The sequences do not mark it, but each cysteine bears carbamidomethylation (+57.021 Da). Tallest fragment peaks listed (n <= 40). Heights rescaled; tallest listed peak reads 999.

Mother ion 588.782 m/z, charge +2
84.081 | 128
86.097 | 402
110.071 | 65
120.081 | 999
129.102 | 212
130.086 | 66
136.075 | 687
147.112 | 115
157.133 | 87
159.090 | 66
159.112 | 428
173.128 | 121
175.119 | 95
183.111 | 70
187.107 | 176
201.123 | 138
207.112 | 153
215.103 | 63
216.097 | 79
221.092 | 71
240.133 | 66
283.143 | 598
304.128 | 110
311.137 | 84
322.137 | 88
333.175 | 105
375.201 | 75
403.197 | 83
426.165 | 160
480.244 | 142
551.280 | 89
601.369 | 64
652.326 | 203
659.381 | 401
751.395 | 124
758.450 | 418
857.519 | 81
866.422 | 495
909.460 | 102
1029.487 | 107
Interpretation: FYDVTAFGEK
Confidence: confident
Mods: none; Formula: C56H77N11O17; Calculated mass: 1175.5499 Da; Intensity explained: 62%; Backbone bonds with an ion: 8 of 9; Protein match: Cytoplasmic aconitate hydratase (A0A7M7TAC9); Location: 23-32; Observed mass: 1175.549 Da
Peak identities:
84.081 | 128 K-NH3 immonium
86.097 | 402 ?
110.071 | 65 ?
120.081 | 999 F immonium
129.102 | 212 y1-H2O
130.086 | 66 y1-NH3
136.075 | 687 Y immonium
147.112 | 115 y1
157.133 | 87 ?
159.090 | 66 ?
159.112 | 428 ?
173.128 | 121 internal VT-CO
175.119 | 95 ?
183.111 | 70 internal VT-H2O
187.107 | 176 internal DV-CO
201.123 | 138 internal VT
207.112 | 153 ?
215.103 | 63 internal DV
216.097 | 79 ?
221.092 | 71 ?
240.133 | 66 ?
283.143 | 598 a2
304.128 | 110 ?
311.137 | 84 b2
322.137 | 88 ?
333.175 | 105 y3
375.201 | 75 ?
403.197 | 83 ?
426.165 | 160 b3
480.244 | 142 y4
551.280 | 89 y5
601.369 | 64 ?
652.326 | 203 y6
659.381 | 401 ?
751.395 | 124 y7
758.450 | 418 ?
857.519 | 81 ?
866.422 | 495 y8
909.460 | 102 ?
1029.487 | 107 y9

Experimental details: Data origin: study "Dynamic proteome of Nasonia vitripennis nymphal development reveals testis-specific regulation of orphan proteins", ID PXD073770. Biological source: Nasonia vitripennis. Cleavage enzyme: trypsin. The mass spectrometer was Q Exactive HF.